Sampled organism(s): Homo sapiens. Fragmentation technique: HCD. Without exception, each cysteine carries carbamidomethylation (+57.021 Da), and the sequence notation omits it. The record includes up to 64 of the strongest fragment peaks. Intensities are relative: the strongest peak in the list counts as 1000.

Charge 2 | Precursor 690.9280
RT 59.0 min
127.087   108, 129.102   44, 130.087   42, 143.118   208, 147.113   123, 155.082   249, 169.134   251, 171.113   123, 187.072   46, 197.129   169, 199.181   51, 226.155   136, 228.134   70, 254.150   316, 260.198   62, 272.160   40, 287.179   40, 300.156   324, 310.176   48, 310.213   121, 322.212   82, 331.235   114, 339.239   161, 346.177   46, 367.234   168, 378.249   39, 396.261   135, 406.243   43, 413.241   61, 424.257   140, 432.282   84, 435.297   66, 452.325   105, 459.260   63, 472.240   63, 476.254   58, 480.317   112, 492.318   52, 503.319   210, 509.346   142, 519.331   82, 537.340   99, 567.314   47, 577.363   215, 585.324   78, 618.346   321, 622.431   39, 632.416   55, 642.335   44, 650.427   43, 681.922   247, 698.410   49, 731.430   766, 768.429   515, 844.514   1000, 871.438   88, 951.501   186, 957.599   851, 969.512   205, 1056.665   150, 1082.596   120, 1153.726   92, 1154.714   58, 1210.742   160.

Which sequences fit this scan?
GLGPVLLLDATALK - near certain, 99%

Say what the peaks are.
y1 at 147.113, y2 at 260.198, y3 at 331.235, y4 at 432.282, y5 at 503.319, y6 at 618.346, y7 at 731.430, y8 at 844.514, y9 at 957.599, y10 at 1056.665, y11 at 1153.726, y11 2+ at 577.363, y12 at 1210.742, b2 at 171.113, b3 at 228.134, b5 at 424.257, b6 at 537.340, b7 at 650.427, y1-H2O at 129.102, y1-NH3 at 130.087, b5-H2O at 406.243, b6-H2O at 519.331, b7-H2O at 632.416, a2 at 143.118, a5 at 396.261, a6 at 509.346, a7 at 622.431, precursor-H2O 2+ at 681.922, int(GP-CO) at 127.087, int(GP) at 155.082, int(PV-CO) at 169.134, int(DA) at 187.072, int(PV) at 197.129, int(GPV) at 254.150, int(LDA) at 300.156, int(PVL) at 310.213, int(LGPV) at 367.234, int(LLDA) at 413.241